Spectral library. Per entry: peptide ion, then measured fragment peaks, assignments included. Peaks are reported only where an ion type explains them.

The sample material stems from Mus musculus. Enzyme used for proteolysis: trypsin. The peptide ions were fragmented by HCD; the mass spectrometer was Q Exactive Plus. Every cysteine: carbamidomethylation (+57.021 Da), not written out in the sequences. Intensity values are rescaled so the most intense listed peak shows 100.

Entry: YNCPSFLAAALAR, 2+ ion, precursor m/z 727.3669
-----
pico m/z 120.081, int. 3 "imm. F"
pico m/z 133.043, int. 25 "imm. C(cam)"
pico m/z 136.076, int. 44 "imm. Y"
pico m/z 175.119, int. 7 "y1"
pico m/z 250.119, int. 5 "a2"
pico m/z 261.085, int. 5 "b2-NH3"
pico m/z 278.113, int. 55 "b2"
pico m/z 345.122, int. 3 "int(CPS)"
pico m/z 410.149, int. 10 "a3"
pico m/z 430.277, int. 5 "y4"
pico m/z 438.144, int. 23 "b3"
pico m/z 501.314, int. 17 "y5"
pico m/z 572.349, int. 36 "y6"
pico m/z 685.434, int. 31 "y7"
pico m/z 832.500, int. 17 "y8"
pico m/z 919.532, int. 15 "y9"
pico m/z 1016.586, int. 100 "y10"
-----
Confidence: 0.99

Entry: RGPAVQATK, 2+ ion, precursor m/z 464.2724
-----
pico m/z 70.066, int. 28 "imm. P"
pico m/z 72.082, int. 32 "imm. V"
pico m/z 74.061, int. 62 "imm. T"
pico m/z 84.045, int. 30 "imm. Q-NH3"
pico m/z 84.081, int. 98 "imm. K-NH3"
pico m/z 101.071, int. 27 "imm. Q"
pico m/z 129.102, int. 100 "y1-H2O"
pico m/z 130.086, int. 50 "y1-NH3"
pico m/z 147.113, int. 97 "y1"
pico m/z 230.149, int. 9 "y2-H2O"
pico m/z 248.161, int. 50 "y2"
pico m/z 301.188, int. 7 "y3-H2O"
pico m/z 319.198, int. 13 "y3"
pico m/z 340.695, int. 6 "b7²⁺"
pico m/z 382.219, int. 12 "b4"
pico m/z 453.293, int. 13 "a5"
pico m/z 455.270, int. 7 "parent-H2O²⁺"
pico m/z 481.288, int. 37 "b5"
pico m/z 581.356, int. 8 "a6"
pico m/z 609.349, int. 70 "b6"
pico m/z 652.392, int. 44 "a7"
pico m/z 680.386, int. 57 "b7"
pico m/z 753.433, int. 11 "y8-H2O"
pico m/z 781.429, int. 23 "b8"
-----
Confidence: 0.99

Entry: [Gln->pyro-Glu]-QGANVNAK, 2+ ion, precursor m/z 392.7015
-----
pico m/z 72.081, int. 29 "imm. V"
pico m/z 84.045, int. 38 "a1"
pico m/z 84.081, int. 100 "imm. K-NH3"
pico m/z 87.056, int. 11 "imm. N"
pico m/z 101.072, int. 19 "imm. Q"
pico m/z 101.108, int. 5 "imm. K"
pico m/z 129.102, int. 85 "y1-H2O"
pico m/z 130.086, int. 42 "y1-NH3"
pico m/z 141.066, int. 19 "a2"
pico m/z 147.113, int. 72 "y1"
pico m/z 169.061, int. 24 "b2"
pico m/z 212.102, int. 19 "a3"
pico m/z 218.151, int. 40 "y2"
pico m/z 240.098, int. 11 "b3"
pico m/z 315.165, int. 22 "y3-NH3"
pico m/z 326.146, int. 16 "a4"
pico m/z 332.192, int. 44 "y3"
pico m/z 354.141, int. 12 "b4"
pico m/z 431.263, int. 34 "y4"
pico m/z 453.209, int. 10 "b5"
pico m/z 528.279, int. 15 "y5-NH3"
pico m/z 545.304, int. 14 "y5"
-----
Confidence: 0.99